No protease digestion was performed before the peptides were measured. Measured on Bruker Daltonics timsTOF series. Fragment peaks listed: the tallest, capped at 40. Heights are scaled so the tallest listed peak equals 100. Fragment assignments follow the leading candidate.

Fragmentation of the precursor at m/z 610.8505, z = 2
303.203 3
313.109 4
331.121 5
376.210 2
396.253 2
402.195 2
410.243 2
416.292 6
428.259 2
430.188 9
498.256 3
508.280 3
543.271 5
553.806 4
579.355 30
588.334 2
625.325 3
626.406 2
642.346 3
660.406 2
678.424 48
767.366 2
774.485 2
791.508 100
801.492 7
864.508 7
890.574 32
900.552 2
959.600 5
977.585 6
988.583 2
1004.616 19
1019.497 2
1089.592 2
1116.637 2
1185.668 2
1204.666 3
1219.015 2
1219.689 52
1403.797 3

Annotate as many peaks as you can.
416.29: y3 +IKR
579.36: y4 +Y
678.42: y5 +V
791.51: y6 +L
396.25: y6 2+
890.57: y7 +V
1004.62: y8 +N
331.12: b3 +DTN
430.19: b4 +V
543.27: b5 +L
642.35: b6 +V
774.49: y6-NH3
313.11: b3-H2O
402.20: a4

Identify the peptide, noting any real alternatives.
DTNVLVYIKR
Posterior probability: 99%

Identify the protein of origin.
Suppressor of tumorigenicity 7 protein (ST7, Q9NRC1), residues 291 to 300; number of other genes with the same peptide: 1.

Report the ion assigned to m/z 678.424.
The peak at m/z 678.424 comes from y5, that is, the last 5 residues (VYIKR), charge 1+.